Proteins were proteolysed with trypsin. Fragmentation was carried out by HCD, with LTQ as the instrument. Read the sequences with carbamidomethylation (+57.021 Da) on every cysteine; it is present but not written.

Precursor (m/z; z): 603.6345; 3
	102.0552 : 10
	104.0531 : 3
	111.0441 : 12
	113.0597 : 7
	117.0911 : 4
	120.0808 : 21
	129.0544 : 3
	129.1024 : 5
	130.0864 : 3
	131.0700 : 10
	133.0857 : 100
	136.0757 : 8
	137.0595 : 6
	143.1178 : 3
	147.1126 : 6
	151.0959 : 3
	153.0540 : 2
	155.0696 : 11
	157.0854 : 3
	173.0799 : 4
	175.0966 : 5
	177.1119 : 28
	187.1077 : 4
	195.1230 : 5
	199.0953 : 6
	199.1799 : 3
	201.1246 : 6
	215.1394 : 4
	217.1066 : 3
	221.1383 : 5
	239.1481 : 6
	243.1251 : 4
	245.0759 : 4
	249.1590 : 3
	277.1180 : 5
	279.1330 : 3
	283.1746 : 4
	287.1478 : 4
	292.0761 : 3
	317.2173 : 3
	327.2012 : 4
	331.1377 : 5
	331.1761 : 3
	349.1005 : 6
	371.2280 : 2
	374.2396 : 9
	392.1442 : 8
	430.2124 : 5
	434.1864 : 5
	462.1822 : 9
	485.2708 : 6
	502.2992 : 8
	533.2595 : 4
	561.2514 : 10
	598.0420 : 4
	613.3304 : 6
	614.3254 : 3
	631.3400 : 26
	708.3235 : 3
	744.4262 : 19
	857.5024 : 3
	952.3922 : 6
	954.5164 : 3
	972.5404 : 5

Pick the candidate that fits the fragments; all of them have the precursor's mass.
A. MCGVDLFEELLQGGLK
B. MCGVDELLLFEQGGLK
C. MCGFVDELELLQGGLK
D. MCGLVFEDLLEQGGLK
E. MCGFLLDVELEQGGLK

D fits best. Per candidate, the matched b and y ions number 8 for A, 7 for B, 8 for C, 14 for D and 9 for E.

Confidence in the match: confident, 99%
Fragment matches:
imm E 102.0552
imm M 104.0531
imm F 120.0808
y1-H2O 129.1024
y1-NH3 130.0864
y1 147.1126
b2 292.0761
y3 317.2173
b3 349.1005
y4 374.2396
internal FED 392.1442
internal CGLV 430.2124
a4 434.1864
b4 462.1822
y5-NH3 485.2708
y5 502.2992
a5 533.2595
b5 561.2514
y6-H2O 613.3304
y6 631.3400
b6 708.3235
y7 744.4262
y8 857.5024
b8 952.3922
y9-H2O 954.5164
y9 972.5404